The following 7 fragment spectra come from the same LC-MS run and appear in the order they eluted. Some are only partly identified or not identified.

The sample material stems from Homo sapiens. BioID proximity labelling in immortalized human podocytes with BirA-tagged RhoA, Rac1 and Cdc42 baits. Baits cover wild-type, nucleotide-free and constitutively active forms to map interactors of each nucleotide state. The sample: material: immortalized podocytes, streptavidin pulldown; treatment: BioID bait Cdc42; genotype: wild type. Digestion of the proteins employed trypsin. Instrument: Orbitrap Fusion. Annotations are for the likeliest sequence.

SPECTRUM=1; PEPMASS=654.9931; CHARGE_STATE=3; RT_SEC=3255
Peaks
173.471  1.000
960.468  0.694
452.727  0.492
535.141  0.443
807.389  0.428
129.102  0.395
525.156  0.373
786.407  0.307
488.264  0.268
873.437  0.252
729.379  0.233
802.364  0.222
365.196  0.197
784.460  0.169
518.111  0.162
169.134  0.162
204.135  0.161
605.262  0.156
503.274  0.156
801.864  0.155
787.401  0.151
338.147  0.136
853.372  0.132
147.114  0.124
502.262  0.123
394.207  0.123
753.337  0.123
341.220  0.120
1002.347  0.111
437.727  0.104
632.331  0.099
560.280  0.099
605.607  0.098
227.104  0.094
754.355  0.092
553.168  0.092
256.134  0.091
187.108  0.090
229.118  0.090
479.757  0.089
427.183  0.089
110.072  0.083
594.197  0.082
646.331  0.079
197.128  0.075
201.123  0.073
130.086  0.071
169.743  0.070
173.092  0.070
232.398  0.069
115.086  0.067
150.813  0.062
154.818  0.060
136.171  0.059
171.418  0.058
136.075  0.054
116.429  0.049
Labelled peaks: 960.468 = y10; 452.727 = b7^2; 807.389 = b6; 129.102 = y1-H2O; 786.407 = y8; 873.437 = y9; 729.379 = y7; 365.196 = y7^2; 204.135 = y2; 147.114 = y1; 502.262 = b8^2; 632.331 = y6; 187.108 = y2-NH3; 427.183 = PEEA internal; 130.086 = y1-NH3
Likeliest peptide: KFSK[+58.0055]EEPVSSGPEEAVGK (confidence 50%) or K[+58.0055]FSKEEPVSSGPEEAVGK (confidence 20%) or anything else (confidence 30%)
Localization is not certain.

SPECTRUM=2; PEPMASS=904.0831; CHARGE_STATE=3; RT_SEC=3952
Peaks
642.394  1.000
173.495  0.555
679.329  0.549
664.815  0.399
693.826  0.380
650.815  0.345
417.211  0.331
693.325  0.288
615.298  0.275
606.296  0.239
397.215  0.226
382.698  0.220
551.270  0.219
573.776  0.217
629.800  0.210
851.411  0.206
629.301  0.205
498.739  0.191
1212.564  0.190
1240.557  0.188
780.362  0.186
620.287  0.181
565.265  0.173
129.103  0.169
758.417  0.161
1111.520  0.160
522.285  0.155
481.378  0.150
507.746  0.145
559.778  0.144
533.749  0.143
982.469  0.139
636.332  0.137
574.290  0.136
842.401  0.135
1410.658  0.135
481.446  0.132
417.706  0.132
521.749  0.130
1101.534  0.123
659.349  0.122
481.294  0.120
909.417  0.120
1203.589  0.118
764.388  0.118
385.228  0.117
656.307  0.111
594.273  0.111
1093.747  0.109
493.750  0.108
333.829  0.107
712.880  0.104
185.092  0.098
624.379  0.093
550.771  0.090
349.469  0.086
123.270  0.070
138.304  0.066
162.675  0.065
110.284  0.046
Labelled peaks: 679.329 = b12^2; 650.815 = b11^2; 417.211 = b7-H2O^2; 615.298 = b10^2; 606.296 = b10-H2O^2; 382.698 = b6^2; 551.270 = b9^2; 851.411 = b7; 498.739 = b8-H2O^2; 1212.564 = b10-NH3; 1240.557 = y11; 780.362 = y7; 129.103 = y1-H2O; 522.285 = b4; 507.746 = b8^2; 636.332 = b5; 842.401 = b15-NH3^2; 1410.658 = y13; 417.706 = b7-NH3^2; 1101.534 = b9; 909.417 = y8; 764.388 = b6; 385.228 = b3; 594.273 = y6
Likeliest peptide: RVEHNQSYSQAGITETEWTS[+27.9949]GSSK (confidence 10%) or RVEHNQSYSQAGITETEWTSGS[+27.9949]SK (confidence 10%) or RVEHNQSYSQAGITETEWTSGSS[+27.9949]K (confidence 10%) or RVEHNQSYSQAGITETEWT[+27.9949]SGSSK (confidence 5%) or anything else (confidence 65%)
Localization is not certain.

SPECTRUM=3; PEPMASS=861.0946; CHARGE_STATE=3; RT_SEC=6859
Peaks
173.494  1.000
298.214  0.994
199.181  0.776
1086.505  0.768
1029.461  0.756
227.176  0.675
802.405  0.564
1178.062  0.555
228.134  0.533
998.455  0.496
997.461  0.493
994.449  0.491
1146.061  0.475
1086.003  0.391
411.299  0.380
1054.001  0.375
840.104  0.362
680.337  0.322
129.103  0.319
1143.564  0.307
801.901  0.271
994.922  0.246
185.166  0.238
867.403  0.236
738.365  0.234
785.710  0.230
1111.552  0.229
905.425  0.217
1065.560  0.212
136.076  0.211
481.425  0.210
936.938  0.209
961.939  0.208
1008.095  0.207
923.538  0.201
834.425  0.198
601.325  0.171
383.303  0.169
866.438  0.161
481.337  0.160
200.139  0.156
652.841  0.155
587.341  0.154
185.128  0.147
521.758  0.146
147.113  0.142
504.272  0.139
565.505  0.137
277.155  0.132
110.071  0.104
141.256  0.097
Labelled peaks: 298.214 = b3; 199.181 = a2; 1086.505 = y20^2 13C; 1029.461 = y19^2; 227.176 = b2; 802.405 = y8-CH4SO; 1178.062 = y22^2; 997.461 = y19-CH4SO^2; 1146.061 = y22-CH4SO^2; 1086.003 = y20^2; 411.299 = b4; 1054.001 = y20-CH4SO^2; 680.337 = y6; 801.901 = b15^2; 785.710 = y22^3; 601.325 = b11^2; 383.303 = a4; 110.071 = immonium H
Likeliest peptide: LIALLANGEFHSGEQLGETLGM[+15.9949]SR with a sodium ion in place of a proton (+21.982 Da) (unlocalised) (confidence 40%) or anything else (confidence 60%)

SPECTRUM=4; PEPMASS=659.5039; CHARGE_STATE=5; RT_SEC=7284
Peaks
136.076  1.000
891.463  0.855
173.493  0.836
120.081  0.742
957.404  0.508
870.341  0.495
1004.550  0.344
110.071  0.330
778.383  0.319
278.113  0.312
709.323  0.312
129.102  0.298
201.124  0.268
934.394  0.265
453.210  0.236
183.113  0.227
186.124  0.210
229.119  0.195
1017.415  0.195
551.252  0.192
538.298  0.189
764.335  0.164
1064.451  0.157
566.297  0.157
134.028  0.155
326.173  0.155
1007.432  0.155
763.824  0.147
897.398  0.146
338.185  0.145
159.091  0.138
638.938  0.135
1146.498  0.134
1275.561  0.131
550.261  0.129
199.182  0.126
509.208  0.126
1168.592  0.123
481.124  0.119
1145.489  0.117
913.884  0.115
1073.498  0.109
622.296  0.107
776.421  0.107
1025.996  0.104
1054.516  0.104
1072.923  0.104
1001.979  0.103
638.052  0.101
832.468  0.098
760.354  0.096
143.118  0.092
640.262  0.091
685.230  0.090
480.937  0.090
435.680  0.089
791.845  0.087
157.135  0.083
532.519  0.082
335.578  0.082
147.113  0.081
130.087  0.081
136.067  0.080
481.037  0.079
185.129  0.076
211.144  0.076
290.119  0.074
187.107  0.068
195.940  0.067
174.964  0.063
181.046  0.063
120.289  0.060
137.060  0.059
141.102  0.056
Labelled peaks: 136.076 = immonium Y; 891.463 = b8; 120.081 = immonium F; 957.404 = y16^2; 870.341 = y7; 1004.550 = b9; 110.071 = immonium H; 778.383 = b7; 278.113 = YN internal; 709.323 = y6; 129.102 = y1-H2O; 201.124 = a2; 453.210 = DSLH internal; 229.119 = b2; 1017.415 = y8; 551.252 = y4; 566.297 = b5; 326.173 = PDL internal; 763.824 = y13^2; 338.185 = SLH internal; 159.091 = immonium W; 509.208 = y8^2; 1145.489 = y19^2; 913.884 = y15^2; 1073.498 = b19-H2O^2; 622.296 = y5; 1001.979 = b17-NH3^2; 435.680 = y7^2; 147.113 = y1; 130.087 = y1-NH3; 290.119 = C[+58.0055]K internal; 187.107 = y3-NH3^2
Likeliest peptide: LDSLHPDLIYNVSWNHN[+0.9840]GSLFC[+58.0055]SAC[+58.0055]KDK (confidence 90%)

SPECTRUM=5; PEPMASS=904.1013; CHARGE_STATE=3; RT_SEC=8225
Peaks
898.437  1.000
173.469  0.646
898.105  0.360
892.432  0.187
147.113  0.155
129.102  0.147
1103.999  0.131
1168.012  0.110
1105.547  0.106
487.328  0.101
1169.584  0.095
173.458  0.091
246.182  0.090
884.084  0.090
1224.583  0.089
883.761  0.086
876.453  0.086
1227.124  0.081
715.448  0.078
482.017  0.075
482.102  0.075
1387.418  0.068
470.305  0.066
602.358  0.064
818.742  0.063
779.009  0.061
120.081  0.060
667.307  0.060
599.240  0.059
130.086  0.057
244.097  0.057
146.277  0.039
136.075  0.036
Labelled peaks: 898.437 = precursor-NH3^3; 898.105 = precursor-H2O^3; 147.113 = y1; 129.102 = y1-H2O; 1103.999 = b19-NH3^2; 1168.012 = b20-NH3^2; 1105.547 = y19^2; 487.328 = y4; 1169.584 = y20^2; 246.182 = y2; 876.453 = y15^2; 1227.124 = y21^2; 715.448 = y6; 470.305 = y4-NH3; 602.358 = y5; 599.240 = b5-NH3; 130.086 = y1-NH3
Likeliest peptide: QEDKDDLDVTELTNEDLLDQLVK + a sodium ion in place of a proton (+21.982 Da) (site open) (confidence 40%) or anything else (confidence 60%)

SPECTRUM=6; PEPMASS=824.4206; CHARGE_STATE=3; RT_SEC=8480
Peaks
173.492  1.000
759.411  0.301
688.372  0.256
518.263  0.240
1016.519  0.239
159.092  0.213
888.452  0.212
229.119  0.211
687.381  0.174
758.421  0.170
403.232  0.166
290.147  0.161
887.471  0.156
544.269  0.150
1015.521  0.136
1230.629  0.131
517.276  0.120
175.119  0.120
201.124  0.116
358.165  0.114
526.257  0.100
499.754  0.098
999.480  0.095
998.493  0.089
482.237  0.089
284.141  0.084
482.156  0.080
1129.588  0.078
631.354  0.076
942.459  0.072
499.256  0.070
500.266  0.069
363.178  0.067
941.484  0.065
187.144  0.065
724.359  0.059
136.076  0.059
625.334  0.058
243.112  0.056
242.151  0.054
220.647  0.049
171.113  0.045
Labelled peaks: 759.411 = y7; 688.372 = y6; 518.263 = y4; 1016.519 = y9; 159.092 = immonium W; 888.452 = y8; 229.119 = b2; 403.232 = y3; 290.147 = y2; 544.269 = b5; 1230.629 = y11; 175.119 = y1; 201.124 = a2; 358.165 = b3; 526.257 = b5-H2O; 499.754 = y9-H2O^2; 999.480 = y9-NH3; 998.493 = y9-H2O; 1129.588 = y10; 631.354 = y5; 942.459 = b9; 625.334 = b6-H2O; 243.112 = NQ internal; 242.151 = LQ internal; 171.113 = GI internal
Likeliest peptide: VEESVVNQGWITLQEAGIN[+0.9840]LDR (confidence 95%)

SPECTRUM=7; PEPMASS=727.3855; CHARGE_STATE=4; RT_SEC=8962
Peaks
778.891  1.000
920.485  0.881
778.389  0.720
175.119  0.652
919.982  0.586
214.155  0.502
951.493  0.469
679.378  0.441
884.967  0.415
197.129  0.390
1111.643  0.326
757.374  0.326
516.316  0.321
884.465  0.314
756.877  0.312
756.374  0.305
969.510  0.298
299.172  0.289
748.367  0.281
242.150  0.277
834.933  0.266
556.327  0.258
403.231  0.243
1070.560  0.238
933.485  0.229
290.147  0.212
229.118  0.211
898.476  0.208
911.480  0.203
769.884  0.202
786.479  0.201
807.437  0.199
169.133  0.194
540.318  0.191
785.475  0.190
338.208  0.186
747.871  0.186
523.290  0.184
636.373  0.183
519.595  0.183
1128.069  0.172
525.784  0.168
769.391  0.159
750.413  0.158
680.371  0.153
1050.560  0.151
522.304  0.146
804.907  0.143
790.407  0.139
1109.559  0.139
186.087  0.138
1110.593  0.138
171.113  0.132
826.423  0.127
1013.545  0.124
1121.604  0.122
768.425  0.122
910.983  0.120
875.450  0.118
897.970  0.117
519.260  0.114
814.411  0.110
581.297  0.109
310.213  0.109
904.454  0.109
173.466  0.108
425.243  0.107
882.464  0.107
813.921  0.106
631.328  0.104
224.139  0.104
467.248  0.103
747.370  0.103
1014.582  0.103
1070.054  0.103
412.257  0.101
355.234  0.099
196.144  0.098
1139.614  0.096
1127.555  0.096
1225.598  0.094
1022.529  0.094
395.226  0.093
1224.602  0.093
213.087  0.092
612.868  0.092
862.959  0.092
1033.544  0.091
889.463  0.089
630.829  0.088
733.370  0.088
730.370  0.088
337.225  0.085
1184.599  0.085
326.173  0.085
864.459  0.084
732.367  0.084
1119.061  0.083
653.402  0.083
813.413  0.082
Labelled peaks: 778.891 = y13^2 13C; 920.485 = y16^2 13C; 778.389 = y13^2; 175.119 = y1; 919.982 = y16^2; 214.155 = a2; 951.493 = b10-H2O; 679.378 = y5; 884.967 = y15^2 13C; 197.129 = PV internal; 516.316 = y4; 884.465 = y15^2; 969.510 = b10; 299.172 = LGQ internal; 242.150 = b2; 834.933 = y14^2; 403.231 = y3; 1070.560 = y20^2 13C; 290.147 = y2; 229.118 = LD internal; 911.480 = y16-NH3^2; 769.884 = y13-NH3^2; 807.437 = y6; 169.133 = PV-CO internal; 540.318 = b5; 338.208 = b3-NH3; 523.290 = b5-NH3; 636.373 = b6-NH3; 769.391 = y13-H2O^2; 750.413 = b7-H2O; 1050.560 = b11-H2O; 522.304 = b5-H2O; 790.407 = y6-NH3; 1109.559 = y9; 186.087 = GQ internal; 171.113 = LG internal; 826.423 = y14-NH3^2; 1121.604 = b12-H2O; 768.425 = b7; 910.983 = y16-H2O^2; 875.450 = y15-H2O^2; 519.260 = NQYL internal; 310.213 = VLP internal; 904.454 = y7-NH3; 882.464 = b9; 224.139 = b2-H2O; 1070.054 = y20^2; 412.257 = b4; 355.234 = b3; 1139.614 = b12; 1127.555 = y21^2; 1022.529 = y8; 395.226 = b4-NH3; 337.225 = b3-H2O; 864.459 = b9-H2O; 1119.061 = y21-NH3^2; 653.402 = b6
Likeliest peptide: QILGQLDGGSVAVLPVIDSTNQYLLDR + a sodium ion in place of a proton (+21.982 Da) (site open) (confidence 90%)